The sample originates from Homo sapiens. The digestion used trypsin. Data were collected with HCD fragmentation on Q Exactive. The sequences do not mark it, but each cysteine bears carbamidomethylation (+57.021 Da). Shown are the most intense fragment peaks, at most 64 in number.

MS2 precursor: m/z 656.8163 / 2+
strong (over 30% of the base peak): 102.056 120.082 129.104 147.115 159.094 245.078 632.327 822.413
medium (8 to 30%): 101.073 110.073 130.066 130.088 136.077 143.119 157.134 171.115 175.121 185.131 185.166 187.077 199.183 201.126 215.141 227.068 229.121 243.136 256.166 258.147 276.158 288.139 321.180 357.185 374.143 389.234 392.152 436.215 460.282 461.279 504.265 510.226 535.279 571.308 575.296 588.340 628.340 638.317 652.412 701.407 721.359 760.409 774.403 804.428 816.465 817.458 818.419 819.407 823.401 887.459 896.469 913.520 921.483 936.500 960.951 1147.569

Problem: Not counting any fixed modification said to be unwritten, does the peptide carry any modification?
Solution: None to report.

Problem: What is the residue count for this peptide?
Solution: Its length is 11 residues.

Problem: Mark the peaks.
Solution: [(120.082, "immonium F"), (129.104, "y1-H2O"), (159.094, "immonium W"), (822.413, "y7"), (102.056, "a1"), (147.115, "y1"), (245.078, "b2"), (721.359, "y6"), (535.279, "y5"), (436.215, "y4"), (130.088, "y1-NH3"), (392.152, "b3"), (921.483, "y8"), (321.180, "y3"), (227.068, "b2-H2O"), (374.143, "b3-H2O")]

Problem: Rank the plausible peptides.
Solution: EDFVTWVDSSK (0.99)